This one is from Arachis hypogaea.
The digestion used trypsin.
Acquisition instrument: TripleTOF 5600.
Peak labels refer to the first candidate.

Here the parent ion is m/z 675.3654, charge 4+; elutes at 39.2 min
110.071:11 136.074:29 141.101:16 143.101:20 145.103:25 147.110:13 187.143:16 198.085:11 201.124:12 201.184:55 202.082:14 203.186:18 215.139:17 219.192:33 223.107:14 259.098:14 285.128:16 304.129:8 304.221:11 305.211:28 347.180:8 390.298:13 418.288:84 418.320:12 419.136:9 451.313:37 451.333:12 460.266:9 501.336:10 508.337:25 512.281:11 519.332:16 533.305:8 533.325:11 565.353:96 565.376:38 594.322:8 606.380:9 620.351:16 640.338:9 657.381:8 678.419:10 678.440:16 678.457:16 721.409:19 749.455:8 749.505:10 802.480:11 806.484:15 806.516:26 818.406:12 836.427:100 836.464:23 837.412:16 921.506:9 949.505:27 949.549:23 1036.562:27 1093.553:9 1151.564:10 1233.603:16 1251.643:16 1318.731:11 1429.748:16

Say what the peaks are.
{"y1+": 451.313, "y2+": 508.337, "y3+": 565.353, "y4+": 678.440, "y6+": 806.516, "b3+": 606.380, "b4+": 721.409, "b5+": 836.427, "b6+": 949.505, "b7+": 1036.562, "b8+": 1093.553, "b10+": 1251.643, "b2-H2O+": 501.336, "b5-H2O+": 818.406, "b10-H2O+": 1233.603, "a1+": 390.298, "internal SGG": 202.082, "internal TSDD": 419.136, "tag ion": 305.211}

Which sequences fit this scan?
[+304.2054]-LTSDDISGGTITLSNIGAIGGK[+304.2054] (prob. 99%)

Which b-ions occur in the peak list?
b3, b4, b5, b6, b7, b8 and b10.

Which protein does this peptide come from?
Dihydrolipoamide acetyltransferase component of pyruvate dehydrogenase complex (Ahy_A01g001002, A0A445ELT3), residues 425 to 446.